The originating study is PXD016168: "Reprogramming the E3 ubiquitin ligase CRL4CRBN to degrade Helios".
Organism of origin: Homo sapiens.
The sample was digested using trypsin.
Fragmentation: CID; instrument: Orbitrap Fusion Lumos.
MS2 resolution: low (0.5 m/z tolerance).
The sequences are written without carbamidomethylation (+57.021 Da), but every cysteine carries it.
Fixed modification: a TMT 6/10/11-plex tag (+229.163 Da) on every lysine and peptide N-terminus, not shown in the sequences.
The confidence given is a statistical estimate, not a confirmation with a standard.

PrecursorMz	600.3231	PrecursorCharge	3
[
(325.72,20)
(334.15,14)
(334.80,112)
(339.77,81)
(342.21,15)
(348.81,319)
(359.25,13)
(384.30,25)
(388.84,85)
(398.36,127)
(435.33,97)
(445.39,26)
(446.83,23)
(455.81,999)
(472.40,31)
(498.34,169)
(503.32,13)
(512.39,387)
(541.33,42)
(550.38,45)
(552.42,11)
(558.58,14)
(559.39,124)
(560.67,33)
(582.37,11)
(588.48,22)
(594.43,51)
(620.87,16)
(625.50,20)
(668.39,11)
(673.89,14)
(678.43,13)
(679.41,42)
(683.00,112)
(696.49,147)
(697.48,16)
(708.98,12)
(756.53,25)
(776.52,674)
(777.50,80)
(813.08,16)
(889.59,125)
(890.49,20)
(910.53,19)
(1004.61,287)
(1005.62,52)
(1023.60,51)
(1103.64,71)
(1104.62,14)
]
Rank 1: ELSHVDLPEDFLR
How sure: 99%
Runners-up: none in contention
Modifications: only the fixed ones
Molecular formula: C78[13C]4H128N19[15N]O25
Mass error: +0.6 ppm
Explained intensity: 84%
Bonds covered: 11 of 12
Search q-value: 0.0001
Protein: Protein PRR14L (PRR14L, Q5THK1)
Position in protein: 168-180
Protein's organism: Homo sapiens
Stretches of unproven order: L12-R13
Fragment ions:
ion	m/z
b4 2+	348.81
b1	359.25
y6 2+	388.84
b5 2+	398.36
y3	435.33
y7 2+	445.39
b6-H2O 2+	446.83
b6 2+	455.81
b2	472.40
b7 2+	512.39
b3-H2O	541.33
y4	550.38
b3	559.39
parent-H2O 3+	594.43
b9 2+	625.50
y5	679.41
b10 2+	683.00
b4	696.49
b4 M+1	697.48
b11 2+	756.53
y6	776.52
y7	889.59
y7 M+1	890.49
b6	910.53
y8	1004.61
b7	1023.60
y9	1103.64
y9 M+1	1104.62